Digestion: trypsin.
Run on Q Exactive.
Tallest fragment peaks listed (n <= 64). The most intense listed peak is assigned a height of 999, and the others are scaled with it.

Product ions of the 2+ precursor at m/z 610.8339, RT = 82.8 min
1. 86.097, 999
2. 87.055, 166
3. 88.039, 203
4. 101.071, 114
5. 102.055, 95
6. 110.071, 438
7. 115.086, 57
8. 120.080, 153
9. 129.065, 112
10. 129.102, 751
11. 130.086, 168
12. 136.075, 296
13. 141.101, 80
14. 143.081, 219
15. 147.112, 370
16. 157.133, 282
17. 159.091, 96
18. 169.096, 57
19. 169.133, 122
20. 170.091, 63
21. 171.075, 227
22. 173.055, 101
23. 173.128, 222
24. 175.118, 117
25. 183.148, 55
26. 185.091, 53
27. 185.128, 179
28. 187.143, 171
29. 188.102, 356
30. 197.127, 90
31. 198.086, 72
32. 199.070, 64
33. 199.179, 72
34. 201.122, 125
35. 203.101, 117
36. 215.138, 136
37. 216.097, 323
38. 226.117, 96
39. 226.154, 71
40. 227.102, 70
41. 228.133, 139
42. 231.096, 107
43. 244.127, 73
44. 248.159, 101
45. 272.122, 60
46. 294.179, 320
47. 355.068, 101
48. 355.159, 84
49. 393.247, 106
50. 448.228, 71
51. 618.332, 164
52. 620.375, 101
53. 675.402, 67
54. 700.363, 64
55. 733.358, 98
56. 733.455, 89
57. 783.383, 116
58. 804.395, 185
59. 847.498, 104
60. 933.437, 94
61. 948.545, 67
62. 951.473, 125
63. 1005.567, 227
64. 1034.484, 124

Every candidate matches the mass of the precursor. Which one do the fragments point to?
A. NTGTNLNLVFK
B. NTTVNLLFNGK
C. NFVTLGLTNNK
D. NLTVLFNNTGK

Option A: NTGTNLNLVFK.

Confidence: 0.99
Explained peaks: 147.112 [y1] | 294.179 [y2] | 393.247 [y3] | 620.375 [y5] | 733.455 [y6] | 847.498 [y7] | 948.545 [y8] | 1005.567 [y9] | 216.097 [b2] | 129.102 [y1-H2O] | 130.086 [y1-NH3] | 198.086 [b2-H2O] | 199.070 [b2-NH3] | 87.055 [a1] | 188.102 [a2] | 86.097 [immonium L/I] | 120.080 [immonium F]
Looks chimeric with: ALTEADGLSWR [z=2] - 175.118 [y1] | 185.128 [b2] | 448.228 [y3] | 618.332 [y5] | 733.358 [y6] | 804.395 [y7] | 933.437 [y8] | 1034.484 [y9]